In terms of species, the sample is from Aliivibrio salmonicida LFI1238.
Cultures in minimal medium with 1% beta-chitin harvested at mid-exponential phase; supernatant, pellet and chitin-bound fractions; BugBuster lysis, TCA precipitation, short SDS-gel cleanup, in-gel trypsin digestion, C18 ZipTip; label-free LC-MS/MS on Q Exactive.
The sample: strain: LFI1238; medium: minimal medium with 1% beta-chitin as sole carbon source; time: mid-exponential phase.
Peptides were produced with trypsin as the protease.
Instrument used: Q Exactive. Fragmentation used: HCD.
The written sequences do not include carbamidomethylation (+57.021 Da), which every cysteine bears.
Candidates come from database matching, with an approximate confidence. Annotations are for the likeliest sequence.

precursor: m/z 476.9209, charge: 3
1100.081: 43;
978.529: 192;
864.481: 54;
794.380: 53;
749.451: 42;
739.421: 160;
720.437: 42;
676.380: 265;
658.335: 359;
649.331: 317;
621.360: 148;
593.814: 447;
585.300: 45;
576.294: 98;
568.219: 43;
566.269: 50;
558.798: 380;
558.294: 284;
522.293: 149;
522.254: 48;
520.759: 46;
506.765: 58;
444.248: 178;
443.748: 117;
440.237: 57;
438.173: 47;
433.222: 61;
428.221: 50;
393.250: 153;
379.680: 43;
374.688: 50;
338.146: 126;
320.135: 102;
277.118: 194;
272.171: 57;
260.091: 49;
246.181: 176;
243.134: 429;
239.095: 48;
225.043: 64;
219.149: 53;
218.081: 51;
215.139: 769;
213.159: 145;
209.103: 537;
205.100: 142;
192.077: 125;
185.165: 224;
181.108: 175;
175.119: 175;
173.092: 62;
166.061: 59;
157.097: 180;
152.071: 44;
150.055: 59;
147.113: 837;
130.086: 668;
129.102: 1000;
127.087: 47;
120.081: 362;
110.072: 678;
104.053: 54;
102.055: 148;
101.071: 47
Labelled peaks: 147.113 is y(1) | 246.181 is y(2) | 393.250 is y(3) | 522.293 is y(4) | 621.360 is y(5) | 749.451 is y(6) | 864.481 is y(7) | 978.529 is y(8) | 558.294 is y(9)^2+ | 593.814 is y(10)^2+ | 658.335 is y(11)^2+ | 243.134 is b(2) | 129.102 is y(1)-H2O | 130.086 is y(1)-NH3 | 585.300 is y(10)-NH3^2+ | 649.331 is y(11)-H2O^2+ | 433.222 is b(4)-H2O | 215.139 is a(2) | 181.108 is int AH-CO | 209.103 is int AH | 277.118 is int EF | 320.135 is int EAH-H2O | 338.146 is int EAH | 438.173 is int AHND | 102.055 is Imm-E | 110.072 is Imm-H | 120.081 is Imm-F | 558.798 is y(9)^2+ isotope
Plausible peptides: {"IEAHNDKVEFVK": "99%"}
Chemical formula: C64H101N17O20 | Calculated monoisotopic mass: 1427.7409 Da | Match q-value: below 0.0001 | Protein match: ABM domain-containing protein (VSAL_I1588, B6ELV5) | Position in protein: 11-22 | Taxon: Aliivibrio salmonicida